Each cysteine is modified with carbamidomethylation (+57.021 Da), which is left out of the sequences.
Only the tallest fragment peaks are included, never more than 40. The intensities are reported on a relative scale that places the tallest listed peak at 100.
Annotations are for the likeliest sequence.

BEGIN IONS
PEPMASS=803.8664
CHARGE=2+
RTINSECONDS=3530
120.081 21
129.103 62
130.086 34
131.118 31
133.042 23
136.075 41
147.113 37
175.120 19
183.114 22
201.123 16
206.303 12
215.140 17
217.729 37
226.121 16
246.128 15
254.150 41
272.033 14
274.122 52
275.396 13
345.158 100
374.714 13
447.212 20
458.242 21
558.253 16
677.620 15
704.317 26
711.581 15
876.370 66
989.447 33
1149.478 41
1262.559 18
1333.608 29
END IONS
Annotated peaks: 129.103 [y1-H2O], 130.086 [y1-NH3], 133.042 [immonium C(cam)], 147.113 [y1], 246.128 [a2], 274.122 [b2], 345.158 [b3], 447.212 [y4], 458.242 [b4], 558.253 [y5-NH3], 704.317 [y6], 876.370 [y8], 989.447 [y9], 1149.478 [y10], 1262.559 [y11], 1333.608 [y12]
Leading candidate: LCALCIGDEQGENK
Estimated probability: 99%
Error: +3.5 ppm
Share of listed intensity explained: 63%
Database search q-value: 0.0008
Protein: Lactotransferrin (LTF, P02788)
Position in protein: 522-535
Taxon: Homo sapiens
Specificity: one end was not made by the enzyme
Order not shown by the fragments: L1-C2, G7-D8, E9-Q10, G11-N13

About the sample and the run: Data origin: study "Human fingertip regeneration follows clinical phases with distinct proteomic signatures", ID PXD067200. The sample comes from Homo sapiens. The sample: material: wound fluid; clinical group: fingertip amputation wound; treatment: silicone finger cap. Cleaved with trypsin. MS used: Q Exactive HF.